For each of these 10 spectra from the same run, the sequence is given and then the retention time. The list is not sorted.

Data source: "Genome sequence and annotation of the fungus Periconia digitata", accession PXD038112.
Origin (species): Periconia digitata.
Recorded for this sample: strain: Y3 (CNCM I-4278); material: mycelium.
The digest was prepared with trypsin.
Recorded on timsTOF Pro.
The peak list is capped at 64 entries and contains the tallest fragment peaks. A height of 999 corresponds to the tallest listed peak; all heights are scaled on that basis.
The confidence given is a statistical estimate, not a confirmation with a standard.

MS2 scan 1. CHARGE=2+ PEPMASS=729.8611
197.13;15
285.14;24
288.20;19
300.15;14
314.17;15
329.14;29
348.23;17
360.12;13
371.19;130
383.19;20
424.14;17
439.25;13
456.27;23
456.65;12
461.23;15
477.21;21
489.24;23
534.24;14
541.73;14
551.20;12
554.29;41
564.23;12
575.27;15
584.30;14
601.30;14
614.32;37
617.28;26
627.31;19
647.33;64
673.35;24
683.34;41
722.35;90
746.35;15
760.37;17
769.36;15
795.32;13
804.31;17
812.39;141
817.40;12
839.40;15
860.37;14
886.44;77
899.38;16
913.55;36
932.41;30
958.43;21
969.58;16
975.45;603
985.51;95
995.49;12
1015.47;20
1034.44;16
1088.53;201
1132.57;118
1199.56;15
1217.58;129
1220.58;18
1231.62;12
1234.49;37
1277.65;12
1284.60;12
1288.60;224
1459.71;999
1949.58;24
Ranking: {"GLAEIYEEEHLR": "99%"}
Annotation:
y2	288.20
internal LAE	314.17
b4	371.19
internal YEEE	551.20
y4	554.29
b6	647.33
y5	683.34
y6	812.39
y7-NH3	958.43
y7	975.45
y8	1088.53
y9-H2O	1199.56
y9	1217.58
b11	1284.60
y10	1288.60
Eluted at 25.2 min

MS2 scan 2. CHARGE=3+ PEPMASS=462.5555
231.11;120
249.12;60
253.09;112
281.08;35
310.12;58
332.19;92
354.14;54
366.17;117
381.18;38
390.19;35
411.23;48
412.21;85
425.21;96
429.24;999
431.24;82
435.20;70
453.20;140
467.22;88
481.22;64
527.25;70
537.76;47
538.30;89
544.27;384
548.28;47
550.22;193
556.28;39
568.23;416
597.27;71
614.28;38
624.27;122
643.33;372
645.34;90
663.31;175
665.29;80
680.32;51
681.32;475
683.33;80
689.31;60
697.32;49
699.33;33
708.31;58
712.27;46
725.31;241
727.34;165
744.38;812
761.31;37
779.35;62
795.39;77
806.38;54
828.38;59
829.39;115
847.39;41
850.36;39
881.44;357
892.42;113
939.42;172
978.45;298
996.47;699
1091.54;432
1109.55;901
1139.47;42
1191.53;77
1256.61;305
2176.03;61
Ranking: {"EFIDHTVDPNAK": "99%"}
Annotation:
a2	249.12
internal DH	253.09
y3	332.19
internal DHT	354.14
internal IDH	366.17
y4-H2O	411.23
y4-NH3	412.21
y4	429.24
internal DHTV	453.20
internal IDHT	467.22
y5-NH3	527.25
y5	544.27
b5-H2O	624.27
y6	643.33
b6-H2O	725.31
y7	744.38
y8	881.44
b8-H2O	939.42
y9-H2O	978.45
y9	996.47
y10-H2O	1091.54
y10	1109.55
y11	1256.61
Eluted at 16.4 min

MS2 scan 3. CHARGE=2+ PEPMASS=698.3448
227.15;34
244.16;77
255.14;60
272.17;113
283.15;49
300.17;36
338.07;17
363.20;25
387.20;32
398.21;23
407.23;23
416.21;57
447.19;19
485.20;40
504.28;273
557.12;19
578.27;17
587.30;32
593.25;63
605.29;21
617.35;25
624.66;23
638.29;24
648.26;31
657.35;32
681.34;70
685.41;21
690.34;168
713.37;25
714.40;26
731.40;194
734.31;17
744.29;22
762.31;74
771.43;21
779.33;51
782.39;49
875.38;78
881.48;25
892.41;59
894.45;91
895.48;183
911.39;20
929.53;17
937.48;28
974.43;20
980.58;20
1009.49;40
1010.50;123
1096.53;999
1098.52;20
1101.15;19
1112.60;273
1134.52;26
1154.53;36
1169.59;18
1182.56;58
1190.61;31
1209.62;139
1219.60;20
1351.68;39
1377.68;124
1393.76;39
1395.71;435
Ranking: {"WLSDYNIPYPK": "99%"}
Annotation:
y2	244.16
a2	272.17
b2	300.17
b3	387.20
y3	407.23
y4	504.28
y5	617.35
y6	731.40
b6-NH3	762.31
b6	779.33
b7-NH3	875.38
b7	892.41
y7	894.45
y8	1009.49
y9	1096.53
b9-H2O	1134.52
y10	1209.62
Eluted at 32.6 min

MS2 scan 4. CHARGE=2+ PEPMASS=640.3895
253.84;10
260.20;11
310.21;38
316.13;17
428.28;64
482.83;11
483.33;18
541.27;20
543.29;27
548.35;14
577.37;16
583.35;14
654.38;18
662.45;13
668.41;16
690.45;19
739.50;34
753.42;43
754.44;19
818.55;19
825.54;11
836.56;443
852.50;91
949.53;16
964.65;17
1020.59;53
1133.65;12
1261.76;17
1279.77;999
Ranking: {"(ac)-AAMKPIVVPALK": "99%"}
Annotation:
internal PIV	310.21
b3	316.13
y4	428.28
y9++	482.83
b5	541.27
y10++	548.35
b6	654.38
y7	739.50
b7	753.42
y8	836.56
b8	852.50
b9	949.53
y9	964.65
b10	1020.59
b11	1133.65
precursor	1279.77
Eluted at 32.5 min

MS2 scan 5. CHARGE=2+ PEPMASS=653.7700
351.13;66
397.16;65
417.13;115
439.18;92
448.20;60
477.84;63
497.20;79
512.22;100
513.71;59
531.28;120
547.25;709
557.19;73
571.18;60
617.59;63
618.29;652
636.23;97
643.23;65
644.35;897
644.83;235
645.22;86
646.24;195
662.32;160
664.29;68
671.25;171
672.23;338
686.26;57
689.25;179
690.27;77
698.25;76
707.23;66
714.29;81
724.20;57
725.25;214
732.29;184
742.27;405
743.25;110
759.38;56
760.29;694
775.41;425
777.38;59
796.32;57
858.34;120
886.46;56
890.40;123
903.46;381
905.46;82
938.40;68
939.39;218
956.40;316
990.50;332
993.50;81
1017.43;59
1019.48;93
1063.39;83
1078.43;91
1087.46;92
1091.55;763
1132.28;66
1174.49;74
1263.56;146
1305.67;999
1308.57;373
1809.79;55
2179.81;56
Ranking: {"DDWNGTAPVMSN": "99%"}
Annotation:
y3	351.13
b3	417.13
y5	547.25
b5-NH3	571.18
y6	618.29
b6-H2O	671.25
b6-NH3	672.23
b6	689.25
a7	732.29
b7-H2O	742.27
b7-NH3	743.25
b7	760.29
y9	890.40
b9-H2O	938.40
b9-NH3	939.39
b9	956.40
b10	1087.46
b11	1174.49
Eluted at 29.5 min

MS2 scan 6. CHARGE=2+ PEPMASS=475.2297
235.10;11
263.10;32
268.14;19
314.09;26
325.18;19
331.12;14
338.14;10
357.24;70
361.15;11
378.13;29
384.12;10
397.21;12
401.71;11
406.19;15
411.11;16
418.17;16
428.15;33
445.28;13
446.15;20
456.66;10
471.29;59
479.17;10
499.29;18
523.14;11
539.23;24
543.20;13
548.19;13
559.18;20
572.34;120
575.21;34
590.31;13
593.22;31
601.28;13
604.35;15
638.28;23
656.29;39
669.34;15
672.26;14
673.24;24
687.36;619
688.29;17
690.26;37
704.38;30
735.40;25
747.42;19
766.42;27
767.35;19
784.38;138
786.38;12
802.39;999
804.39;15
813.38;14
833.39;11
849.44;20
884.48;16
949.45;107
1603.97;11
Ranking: {"FDDTNPIK": "99%"}
Annotation:
a2	235.10
b2	263.10
internal NPI	325.18
y3	357.24
b3	378.13
internal DDTN	446.15
y4	471.29
b4	479.17
y5	572.34
b5-H2O	575.21
b5	593.22
y6-H2O	669.34
b6-H2O	672.26
b6-NH3	673.24
y6	687.36
b6	690.26
y7-H2O	784.38
y7	802.39
precursor	949.45
Eluted at 15.6 min

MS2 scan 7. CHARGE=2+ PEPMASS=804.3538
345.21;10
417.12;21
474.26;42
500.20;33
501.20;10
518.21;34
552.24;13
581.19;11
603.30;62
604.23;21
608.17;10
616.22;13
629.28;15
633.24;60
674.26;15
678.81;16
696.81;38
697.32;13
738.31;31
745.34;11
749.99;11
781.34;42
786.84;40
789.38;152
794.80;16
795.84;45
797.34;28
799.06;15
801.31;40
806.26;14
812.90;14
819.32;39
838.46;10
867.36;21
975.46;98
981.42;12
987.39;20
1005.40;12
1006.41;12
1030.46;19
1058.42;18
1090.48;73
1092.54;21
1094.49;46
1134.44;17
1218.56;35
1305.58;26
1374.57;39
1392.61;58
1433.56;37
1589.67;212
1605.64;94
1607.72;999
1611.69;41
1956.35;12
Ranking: {"TNSSQDWWEGELR": "99%"}
Annotation:
y4	474.26
b5-H2O	500.20
b5-NH3	501.20
b5	518.21
y5	603.30
b6-NH3	616.22
b6	633.24
y11++	696.81
y6	789.38
precursor-NH3++	795.84
b7-H2O	801.31
b7	819.32
y7	975.46
b8-H2O	987.39
b8	1005.40
b8 13C	1006.41
y8	1090.48
b9	1134.44
y9	1218.56
y10	1305.58
y11	1392.61
Eluted at 30.5 min

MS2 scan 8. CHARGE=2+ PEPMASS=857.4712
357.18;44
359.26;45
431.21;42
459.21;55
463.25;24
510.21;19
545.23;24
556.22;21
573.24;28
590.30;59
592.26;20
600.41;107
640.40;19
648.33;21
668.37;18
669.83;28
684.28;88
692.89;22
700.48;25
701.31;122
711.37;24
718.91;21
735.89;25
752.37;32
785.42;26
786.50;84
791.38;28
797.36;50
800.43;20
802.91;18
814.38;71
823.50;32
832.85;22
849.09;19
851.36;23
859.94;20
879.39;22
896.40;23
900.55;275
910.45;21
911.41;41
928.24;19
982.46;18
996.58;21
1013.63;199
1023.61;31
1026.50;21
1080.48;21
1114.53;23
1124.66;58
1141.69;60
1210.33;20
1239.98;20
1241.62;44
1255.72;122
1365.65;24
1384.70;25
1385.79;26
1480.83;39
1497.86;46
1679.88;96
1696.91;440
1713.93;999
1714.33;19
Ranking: {"TDLENQLNSVQLLVK": "99%"}
Annotation:
y3	359.26
a4	431.21
b4	459.21
b5-NH3	556.22
b5	573.24
y5	600.41
b6-NH3	684.28
y12++	692.89
b6	701.31
y7	786.50
b7-NH3	797.36
b7	814.38
y8	900.55
b8-NH3	911.41
y9	1013.63
b10	1114.53
y10-NH3	1124.66
y10	1141.69
y11	1255.72
y13-NH3	1480.83
y13	1497.86
precursor	1713.93
Eluted at 35.9 min

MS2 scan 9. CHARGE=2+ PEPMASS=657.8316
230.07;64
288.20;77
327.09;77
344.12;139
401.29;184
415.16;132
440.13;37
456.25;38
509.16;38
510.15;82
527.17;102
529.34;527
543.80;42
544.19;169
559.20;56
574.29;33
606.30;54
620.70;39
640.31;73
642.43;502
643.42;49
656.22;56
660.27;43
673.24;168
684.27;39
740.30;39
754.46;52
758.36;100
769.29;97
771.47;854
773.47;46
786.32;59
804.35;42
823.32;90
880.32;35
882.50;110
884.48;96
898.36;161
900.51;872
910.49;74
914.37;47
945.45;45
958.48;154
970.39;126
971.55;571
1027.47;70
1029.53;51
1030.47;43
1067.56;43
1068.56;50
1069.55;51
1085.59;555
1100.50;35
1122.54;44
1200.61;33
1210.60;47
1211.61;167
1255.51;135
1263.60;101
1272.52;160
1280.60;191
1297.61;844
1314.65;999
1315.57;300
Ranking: {"NDNAEEIQLLR": "99%"}
Annotation:
b2	230.07
y2	288.20
b3-NH3	327.09
b3	344.12
y3	401.29
b4	415.16
b5-NH3	527.17
y4	529.34
b5	544.19
y5	642.43
b6-NH3	656.22
b6	673.24
b7-NH3	769.29
y6	771.47
b7	786.32
y7-H2O	882.50
y7	900.51
b8	914.37
y8	971.55
b9	1027.47
y9-NH3	1068.56
y9	1085.59
b10-H2O	1122.54
y10	1200.61
precursor	1314.65
Eluted at 26.8 min

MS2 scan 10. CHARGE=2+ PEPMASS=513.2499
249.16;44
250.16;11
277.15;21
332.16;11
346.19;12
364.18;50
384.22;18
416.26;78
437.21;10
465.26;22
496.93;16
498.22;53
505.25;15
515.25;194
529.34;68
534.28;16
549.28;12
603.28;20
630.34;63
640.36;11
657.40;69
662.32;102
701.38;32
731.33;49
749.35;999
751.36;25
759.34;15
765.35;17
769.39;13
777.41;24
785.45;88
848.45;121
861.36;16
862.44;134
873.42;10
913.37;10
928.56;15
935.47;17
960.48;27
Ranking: {"YISFPQDR": "99%"}
Annotation:
a2	249.16
b2	277.15
internal SFP	332.16
b3	364.18
y4-NH3	498.22
y4	515.25
y5	662.32
y6-H2O	731.33
y6	749.35
y7	862.44
Eluted at 20.0 min